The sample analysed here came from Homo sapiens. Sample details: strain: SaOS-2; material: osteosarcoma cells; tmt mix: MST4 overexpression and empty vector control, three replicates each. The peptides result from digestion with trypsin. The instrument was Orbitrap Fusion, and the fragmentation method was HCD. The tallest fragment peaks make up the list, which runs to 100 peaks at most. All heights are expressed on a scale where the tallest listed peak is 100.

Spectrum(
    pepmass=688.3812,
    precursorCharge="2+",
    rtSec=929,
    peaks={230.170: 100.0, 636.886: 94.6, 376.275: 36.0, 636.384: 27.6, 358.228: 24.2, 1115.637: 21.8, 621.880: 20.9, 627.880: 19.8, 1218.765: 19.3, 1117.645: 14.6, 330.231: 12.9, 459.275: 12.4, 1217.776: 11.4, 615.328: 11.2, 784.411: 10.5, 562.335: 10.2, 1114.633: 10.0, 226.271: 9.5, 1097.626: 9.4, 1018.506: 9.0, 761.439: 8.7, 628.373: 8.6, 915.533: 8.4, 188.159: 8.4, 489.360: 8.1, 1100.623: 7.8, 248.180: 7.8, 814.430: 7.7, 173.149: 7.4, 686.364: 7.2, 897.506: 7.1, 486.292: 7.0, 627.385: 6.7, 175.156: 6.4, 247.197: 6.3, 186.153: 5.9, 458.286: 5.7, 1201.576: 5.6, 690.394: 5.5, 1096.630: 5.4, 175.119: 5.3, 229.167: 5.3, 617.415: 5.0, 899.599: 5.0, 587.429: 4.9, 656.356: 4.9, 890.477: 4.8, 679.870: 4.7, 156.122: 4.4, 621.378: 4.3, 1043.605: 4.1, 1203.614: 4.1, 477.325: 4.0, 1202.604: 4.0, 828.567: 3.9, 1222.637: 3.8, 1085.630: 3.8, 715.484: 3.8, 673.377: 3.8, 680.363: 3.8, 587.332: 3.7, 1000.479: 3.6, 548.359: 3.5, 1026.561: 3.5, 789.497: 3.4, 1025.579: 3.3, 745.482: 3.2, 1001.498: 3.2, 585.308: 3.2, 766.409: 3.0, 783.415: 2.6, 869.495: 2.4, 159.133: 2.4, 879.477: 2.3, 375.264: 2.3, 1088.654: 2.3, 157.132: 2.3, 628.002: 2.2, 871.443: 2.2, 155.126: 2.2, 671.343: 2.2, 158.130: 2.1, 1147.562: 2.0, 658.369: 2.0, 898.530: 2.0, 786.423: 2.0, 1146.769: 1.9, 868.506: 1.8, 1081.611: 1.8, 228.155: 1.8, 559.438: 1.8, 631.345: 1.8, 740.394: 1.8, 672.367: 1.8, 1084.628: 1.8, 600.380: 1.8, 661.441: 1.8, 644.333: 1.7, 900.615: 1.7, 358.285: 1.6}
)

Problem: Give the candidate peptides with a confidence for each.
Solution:
1. (tmt)-QQEAQGEK(tmt) (prob. 99%)

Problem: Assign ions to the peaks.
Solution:
whole tag: 230.17
y1: 376.28
b1: 358.23
a1: 330.23
b3: 615.33
y3: 562.34
y5: 761.44
b5: 814.43
b4: 686.36
b2: 486.29
a2: 458.29
y4: 690.39
y6: 890.48
precursor-NH3^2: 679.87
y4-NH3: 673.38
a3: 587.33
b7: 1000.48
y7-NH3: 1001.50
b6: 871.44
a4: 658.37
a5: 786.42

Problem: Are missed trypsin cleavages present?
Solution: The peptide contains none.

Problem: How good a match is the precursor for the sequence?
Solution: theoretical_mz=688.3827; error=-2.2 ppm.

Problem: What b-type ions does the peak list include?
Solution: b1, b2, b3, b4, b5, b6 and b7.

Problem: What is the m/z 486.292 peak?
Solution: The peak at m/z 486.292 is the ion b2, which here means the first 2 residues (QQ), charge 1+.